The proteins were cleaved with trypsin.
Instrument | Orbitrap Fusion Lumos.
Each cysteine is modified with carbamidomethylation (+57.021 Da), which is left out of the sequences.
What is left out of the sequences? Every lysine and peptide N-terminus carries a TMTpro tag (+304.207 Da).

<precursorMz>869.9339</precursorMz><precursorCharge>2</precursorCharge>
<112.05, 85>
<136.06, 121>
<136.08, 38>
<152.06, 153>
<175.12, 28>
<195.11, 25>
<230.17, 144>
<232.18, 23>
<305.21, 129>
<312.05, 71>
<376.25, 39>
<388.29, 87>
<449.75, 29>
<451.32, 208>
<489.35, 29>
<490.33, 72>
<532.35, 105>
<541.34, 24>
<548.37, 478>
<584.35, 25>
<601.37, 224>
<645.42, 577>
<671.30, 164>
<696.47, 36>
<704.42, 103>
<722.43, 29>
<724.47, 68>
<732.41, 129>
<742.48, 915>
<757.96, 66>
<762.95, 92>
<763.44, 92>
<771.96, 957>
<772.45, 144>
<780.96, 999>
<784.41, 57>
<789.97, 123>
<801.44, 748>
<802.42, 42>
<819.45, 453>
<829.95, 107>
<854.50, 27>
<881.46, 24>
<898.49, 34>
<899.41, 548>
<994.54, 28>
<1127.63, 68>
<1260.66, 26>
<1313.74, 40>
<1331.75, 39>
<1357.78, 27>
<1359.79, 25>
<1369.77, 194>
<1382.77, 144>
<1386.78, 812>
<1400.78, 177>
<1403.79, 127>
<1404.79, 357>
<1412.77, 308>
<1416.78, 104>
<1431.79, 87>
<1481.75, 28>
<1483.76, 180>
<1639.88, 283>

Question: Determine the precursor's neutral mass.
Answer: 1737.853 Da = 2 × (m/z − 1.00728).

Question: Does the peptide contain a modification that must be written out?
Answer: Yes. Reportable: phosphorylation on S3 and phosphorylation on S5.

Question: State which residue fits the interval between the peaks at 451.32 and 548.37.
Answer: Measured gap 97.05 versus residue mass 97.05: a match to proline (P).

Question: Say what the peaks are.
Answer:
y1 +K	451.32
y2 +P	548.37
y3 +P	645.42
y4 +P	742.48
b1 +A	376.25
b2 +R	532.35
y4-H2O	724.47
b3-H3PO4	601.37
b4-H3PO4	732.41
b5-H3PO4	899.41
tag ion	305.21

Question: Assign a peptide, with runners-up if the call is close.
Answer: ARS[+79.9663]MS[+79.9663]PPPK, probability 99%

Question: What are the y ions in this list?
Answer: y1, y2, y3 and y4.

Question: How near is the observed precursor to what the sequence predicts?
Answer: That is an error of -0.2 ppm, since the calculated m/z is 869.9340.

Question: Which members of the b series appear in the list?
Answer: b1 and b2.

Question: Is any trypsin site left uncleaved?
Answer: missed=1; after R2.